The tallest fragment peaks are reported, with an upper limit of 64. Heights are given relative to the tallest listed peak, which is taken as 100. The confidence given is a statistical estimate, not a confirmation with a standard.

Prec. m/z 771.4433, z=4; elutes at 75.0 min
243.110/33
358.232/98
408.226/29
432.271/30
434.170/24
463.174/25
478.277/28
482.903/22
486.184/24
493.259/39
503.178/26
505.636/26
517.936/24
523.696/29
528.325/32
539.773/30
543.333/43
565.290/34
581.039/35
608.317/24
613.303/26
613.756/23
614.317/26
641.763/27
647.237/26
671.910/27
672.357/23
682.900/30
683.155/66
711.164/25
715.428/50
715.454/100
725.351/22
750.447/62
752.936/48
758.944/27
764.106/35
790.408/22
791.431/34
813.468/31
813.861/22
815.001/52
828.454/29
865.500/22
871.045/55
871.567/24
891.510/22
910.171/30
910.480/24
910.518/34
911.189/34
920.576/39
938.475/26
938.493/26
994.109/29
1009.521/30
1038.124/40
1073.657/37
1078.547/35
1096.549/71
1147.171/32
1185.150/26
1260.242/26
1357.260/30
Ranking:
* [Carbamidomethyl]-NAIHANLFASFVLKASSVLVIDGLLRTR 25%
* NAIH[Carbamidomethyl]ANLFASFVLKASSVLVIDGLLRTR 5%
The peaks do not settle the modification site.
Peak identities, taking the likeliest candidate:
* 243.110 = b2+
* 358.232 = y6++
* 432.271 = y3+
* 493.259 = b4+
* 528.325 = y4-NH3+
* 539.773 = b10-H2O++
* 543.333 = y15+++
* 581.039 = y16+++
* 613.303 = b11-H2O++
* 715.454 = y6+
* 750.447 = y14++
* 791.431 = b7+
* 813.468 = y7-NH3+
* 871.045 = y16++
* 920.576 = y17++
* 938.493 = b8+
* 994.109 = y18++
* 1009.521 = b9+
* 1078.547 = b10-H2O+
* 1096.549 = b10+
* 1260.242 = y23++

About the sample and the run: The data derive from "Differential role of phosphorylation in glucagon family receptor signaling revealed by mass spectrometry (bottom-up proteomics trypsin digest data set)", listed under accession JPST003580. This one is from Homo sapiens. Proteolysis: trypsin.